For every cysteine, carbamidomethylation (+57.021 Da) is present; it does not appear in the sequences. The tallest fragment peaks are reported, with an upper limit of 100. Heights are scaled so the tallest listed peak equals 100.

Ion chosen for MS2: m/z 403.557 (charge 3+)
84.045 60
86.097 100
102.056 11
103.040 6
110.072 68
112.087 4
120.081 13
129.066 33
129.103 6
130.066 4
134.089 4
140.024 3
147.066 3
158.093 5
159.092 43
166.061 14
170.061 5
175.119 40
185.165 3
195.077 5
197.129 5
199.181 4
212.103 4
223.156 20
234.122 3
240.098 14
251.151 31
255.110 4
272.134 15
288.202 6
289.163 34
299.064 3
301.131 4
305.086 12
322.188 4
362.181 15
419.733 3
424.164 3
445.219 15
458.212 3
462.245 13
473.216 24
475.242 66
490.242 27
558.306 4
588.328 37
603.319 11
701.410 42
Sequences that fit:
  EQIHLLWNR (99%)
Chemical formula: C55H85N17O14
Calculated monoisotopic mass: 1207.6462 Da
Explained intensity: 74%
Bond coverage: 6 of 8
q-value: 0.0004
Source protein: Peroxisomal targeting signal receptor (SMACR_00490, A0A8S8ZX72)
Residues: 497-505
Taxon: Sordaria macrospora
Measured neutral mass: 1207.649 Da
Peak annotations: imm. E-H2O (84.045), imm. L/I (86.097), a1 (102.056), imm. H (110.072), imm. R-NH3 (112.087), y1-NH3 (158.093), imm. W (159.092), y1 (175.119), internal IH-CO (223.156), b2-H2O (240.098), internal IH (251.151), y2-NH3 (272.134), y2 (289.163), internal WN (301.131), y6(2+) (419.733), y3-NH3 (458.212), y3 (475.242), b4-H2O (490.242), y4 (588.328), b5-H2O (603.319), y5 (701.410)

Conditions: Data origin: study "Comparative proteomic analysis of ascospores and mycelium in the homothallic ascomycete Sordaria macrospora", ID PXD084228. The analysed material came from Sordaria macrospora. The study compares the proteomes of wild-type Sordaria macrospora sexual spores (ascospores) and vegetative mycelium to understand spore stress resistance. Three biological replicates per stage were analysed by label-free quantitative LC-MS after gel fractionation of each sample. Experimental condition: genotype: wild type; medium: SWG medium. The digest was prepared with trypsin. For these measurements the instrument was Q Exactive HF and fragmentation was done by HCD.